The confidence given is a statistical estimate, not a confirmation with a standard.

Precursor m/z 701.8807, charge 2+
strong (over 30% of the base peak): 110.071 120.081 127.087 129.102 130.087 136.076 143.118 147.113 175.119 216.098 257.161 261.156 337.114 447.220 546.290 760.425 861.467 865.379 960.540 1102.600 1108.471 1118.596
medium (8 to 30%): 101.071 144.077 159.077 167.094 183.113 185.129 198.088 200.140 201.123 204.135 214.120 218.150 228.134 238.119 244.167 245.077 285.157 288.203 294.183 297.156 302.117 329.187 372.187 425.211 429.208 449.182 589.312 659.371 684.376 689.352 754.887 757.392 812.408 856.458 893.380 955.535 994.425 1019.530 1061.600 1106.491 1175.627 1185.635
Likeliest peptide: AGVNTVTTLVE[+57.0215]NK
Match probability: 90%
Modifications: carbamidomethylation on E11; Precursor mass error: +0.3 ppm; Matched intensity: 35%; Backbone bonds with an ion: 9 of 12; Residues the ladder does not order: A1-V3, N4-T5
Fragment annotation:
mz,ion
101.07,a2
129.10,y1-H2O
130.09,y1-NH3
147.11,y1
200.14,a3
228.13,b3
261.16,y2
372.19,internal GVNT
425.21,b5-H2O
429.21,y3-H2O
447.22,y3
546.29,y4
659.37,y5
760.43,y6
861.47,y7
960.54,y8
1175.63,y10

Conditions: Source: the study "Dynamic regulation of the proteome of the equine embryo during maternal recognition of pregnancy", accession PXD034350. The sample was taken from Equus caballus. The sample: material: embryo (conceptus). Protease: trypsin. Spectra were acquired by HCD fragmentation; the instrument was Q Exactive HF.